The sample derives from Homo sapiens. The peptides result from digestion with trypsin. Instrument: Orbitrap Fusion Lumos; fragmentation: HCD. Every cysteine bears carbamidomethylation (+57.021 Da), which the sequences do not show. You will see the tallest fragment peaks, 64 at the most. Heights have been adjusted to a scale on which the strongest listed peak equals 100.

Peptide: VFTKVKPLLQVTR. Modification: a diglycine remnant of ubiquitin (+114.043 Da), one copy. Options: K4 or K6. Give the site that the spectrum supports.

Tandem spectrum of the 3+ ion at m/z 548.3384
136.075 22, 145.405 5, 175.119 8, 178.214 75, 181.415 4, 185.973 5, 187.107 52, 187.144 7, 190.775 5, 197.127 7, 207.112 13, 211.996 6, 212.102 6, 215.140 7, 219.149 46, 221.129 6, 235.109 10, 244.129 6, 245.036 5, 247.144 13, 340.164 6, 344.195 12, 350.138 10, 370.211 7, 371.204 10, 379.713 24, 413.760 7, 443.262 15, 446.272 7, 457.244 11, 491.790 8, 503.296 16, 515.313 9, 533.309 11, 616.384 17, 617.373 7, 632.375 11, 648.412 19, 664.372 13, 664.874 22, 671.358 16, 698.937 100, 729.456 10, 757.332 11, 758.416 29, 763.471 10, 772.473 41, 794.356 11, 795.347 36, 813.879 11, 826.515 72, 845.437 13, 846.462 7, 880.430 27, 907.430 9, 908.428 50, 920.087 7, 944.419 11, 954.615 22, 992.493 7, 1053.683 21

Supporting ion data: y8 at 954.615 and y9 at 1053.683. Fit: K4, not K6. It is on K4, making the peptide VFTK[+114.0429]VKPLLQVTR.

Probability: 99%
Fragment matches: 175.12: y1, 219.15: a2, 247.14: b2, 413.76: y7^2, 443.26: internal-TK[+114.0429]V, 503.30: y4, 515.31: y12^3, 616.38: y5, 648.41: y10^2, 698.94: y11^2, 729.46: y6, 763.47: y12-H2O^2, 772.47: y12^2, 826.52: y7, 954.62: y8, 1053.68: y9